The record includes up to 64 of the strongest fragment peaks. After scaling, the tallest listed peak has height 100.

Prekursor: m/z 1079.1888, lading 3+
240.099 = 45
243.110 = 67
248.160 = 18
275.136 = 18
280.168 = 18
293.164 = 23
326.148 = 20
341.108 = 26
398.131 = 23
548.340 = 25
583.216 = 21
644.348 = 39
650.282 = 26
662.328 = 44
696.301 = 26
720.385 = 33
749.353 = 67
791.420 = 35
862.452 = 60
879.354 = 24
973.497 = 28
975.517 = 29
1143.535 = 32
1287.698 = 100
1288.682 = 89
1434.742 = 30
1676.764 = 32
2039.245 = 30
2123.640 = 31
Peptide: QGGQGDGIQVNSQFQQEFPSLQAAGDQEK(+8)K(+8)
Conf.: 60%
Lower-ranked matches: none found
Precursor neutral mass: 3234.545 Da
Ion assignments: b3 at 243.110, y4 at 548.340, b7-17 at 583.216, y12^2+ at 644.348, b8-17 at 696.301, y6 at 720.385, y7 at 791.420, y8 at 862.452, y9-17 at 973.497, y12 at 1287.698, y13 at 1434.742

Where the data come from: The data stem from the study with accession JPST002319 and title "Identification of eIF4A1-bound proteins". Source organism: Homo sapiens. Enzyme used for proteolysis: trypsin. Which instrument? Q Exactive.